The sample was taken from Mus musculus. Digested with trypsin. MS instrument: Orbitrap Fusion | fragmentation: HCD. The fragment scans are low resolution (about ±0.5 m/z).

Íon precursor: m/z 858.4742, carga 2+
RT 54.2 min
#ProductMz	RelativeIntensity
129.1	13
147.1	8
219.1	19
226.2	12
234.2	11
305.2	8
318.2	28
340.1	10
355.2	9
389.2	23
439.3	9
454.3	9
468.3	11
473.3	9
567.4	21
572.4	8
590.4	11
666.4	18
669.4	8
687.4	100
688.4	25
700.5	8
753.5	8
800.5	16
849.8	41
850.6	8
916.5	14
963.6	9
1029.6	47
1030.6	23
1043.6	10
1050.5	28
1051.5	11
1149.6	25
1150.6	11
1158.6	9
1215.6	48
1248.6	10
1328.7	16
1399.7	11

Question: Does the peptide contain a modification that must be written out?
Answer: None to report.

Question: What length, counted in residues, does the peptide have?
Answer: Peptide length = 16 residues.

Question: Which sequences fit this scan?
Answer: KPELVVSYLPPGMASK, probability 99%

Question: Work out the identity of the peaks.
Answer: {"147.1": "y1", "234.2": "y2", "305.2": "y3", "590.4": "y6", "687.4": "y7", "800.5": "y8", "963.6": "y9", "1050.5": "y10", "1149.6": "y11", "1248.6": "y12", "226.2": "b2", "355.2": "b3", "468.3": "b4", "567.4": "b5", "666.4": "b6", "753.5": "b7", "916.5": "b8", "1029.6": "b9", "129.1": "y1-H2O", "669.4": "y7-H2O", "473.3": "y9-H2O^2", "849.8": "precursor-H2O^2", "688.4": "y7 13C", "1030.6": "b9 13C", "1051.5": "y10 13C", "1150.6": "y11 13C"}